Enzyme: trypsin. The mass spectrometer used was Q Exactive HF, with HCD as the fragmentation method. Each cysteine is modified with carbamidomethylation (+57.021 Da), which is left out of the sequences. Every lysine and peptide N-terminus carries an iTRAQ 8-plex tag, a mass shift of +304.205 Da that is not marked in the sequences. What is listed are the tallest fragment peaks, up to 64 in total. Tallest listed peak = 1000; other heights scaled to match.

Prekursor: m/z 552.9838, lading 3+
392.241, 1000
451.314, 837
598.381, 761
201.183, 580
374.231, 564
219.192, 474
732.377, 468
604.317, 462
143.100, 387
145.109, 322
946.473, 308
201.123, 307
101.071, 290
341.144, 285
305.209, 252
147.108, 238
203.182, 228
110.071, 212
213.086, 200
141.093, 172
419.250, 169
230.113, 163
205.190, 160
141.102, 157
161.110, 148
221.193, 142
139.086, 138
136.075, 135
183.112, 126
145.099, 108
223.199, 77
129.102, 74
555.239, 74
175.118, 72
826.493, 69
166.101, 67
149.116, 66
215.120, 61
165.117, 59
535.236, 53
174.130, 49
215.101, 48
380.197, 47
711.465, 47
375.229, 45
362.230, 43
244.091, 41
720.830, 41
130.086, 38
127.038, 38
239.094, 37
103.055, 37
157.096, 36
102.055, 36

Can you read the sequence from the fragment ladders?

Taking the precursor at m/z 552.9838 with its charge of 3+, we get a neutral mass of 1655.930 Da.

y ladder (C-terminus first), start = water + proton (19.018):
y1 451.314: +432.296 = K(+304.21)
y2 598.381: +147.067 = F
y3 711.465: +113.084 = L/I
y4 826.493: +115.028 = D
MH+ minus the last y ion: 830.44 = an unread stretch

b-ion ladder, read starting at the N-terminus, from a single proton (1.007):
b1 392.241: +391.234 = S with the terminal +304.21
b3 604.317: +212.076 = a gap (could be D + P, in either order)
b4 732.377: +128.060 = Q
b6 946.473: +214.096 = a gap (could be D + V, in either order)
Delta (MH+ - H2O - last b): 692.45 = an unread stretch

Given the precursor mass, the b ion at 732.377 and the y ion at 826.493 break bonds that are 99.07 apart: V

Reading, N- to C-terminus: S[212.076 Da]QVDLFK (unresolved stretches are given as masses). Read L as L or I.

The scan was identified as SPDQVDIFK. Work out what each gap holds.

Gap 212.076 -> PD (212.080)
The peptide's calculated mass is 1655.934 Da.

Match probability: 0.99
Marked peaks:
y1	451.314
y2	598.381
y3	711.465
y4	826.493
b1	392.241
b3	604.317
b4	732.377
b6	946.473
internal-PDQ	341.144
internal-PDQVD	555.239
Q immonium	101.071
whole tag	305.209